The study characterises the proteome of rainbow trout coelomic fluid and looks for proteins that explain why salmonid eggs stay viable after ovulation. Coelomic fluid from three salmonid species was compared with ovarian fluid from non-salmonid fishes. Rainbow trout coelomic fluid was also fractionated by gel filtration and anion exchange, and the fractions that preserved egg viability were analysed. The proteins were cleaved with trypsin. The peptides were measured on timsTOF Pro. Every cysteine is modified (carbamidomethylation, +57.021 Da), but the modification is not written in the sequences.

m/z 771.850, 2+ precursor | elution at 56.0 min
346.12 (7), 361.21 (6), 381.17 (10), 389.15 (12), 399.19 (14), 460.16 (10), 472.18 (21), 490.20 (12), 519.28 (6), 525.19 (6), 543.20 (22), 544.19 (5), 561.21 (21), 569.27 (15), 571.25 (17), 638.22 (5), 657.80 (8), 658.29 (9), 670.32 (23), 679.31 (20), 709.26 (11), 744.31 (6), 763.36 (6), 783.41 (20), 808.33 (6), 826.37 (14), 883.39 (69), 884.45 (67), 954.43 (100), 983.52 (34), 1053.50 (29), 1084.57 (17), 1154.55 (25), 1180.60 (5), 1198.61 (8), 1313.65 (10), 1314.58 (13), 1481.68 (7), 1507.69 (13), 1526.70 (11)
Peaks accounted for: 361.21 [y3 +DVK], 519.28 [y5 +SA], 679.31 [y6 +C], 826.37 [y7 +F], 883.39 [y8 +G], 954.43 [y9 +A], 1053.50 [y10 +V], 1154.55 [y11 +T], 1314.58 [y12 +C], 657.80 [y12++], 389.15 [b3 +DIC], 490.20 [b4 +T], 569.27 [y11-NH3++], 472.18 [b4-H2O], 571.25 [b5-H2O]
Peptide call: DICTVAGFCSADVK - 99%
Modified residues: only the fixed ones; Formula: C64H103N17O23S2; Monoisotopic mass: 1541.6854 Da; Explained intensity: 51%; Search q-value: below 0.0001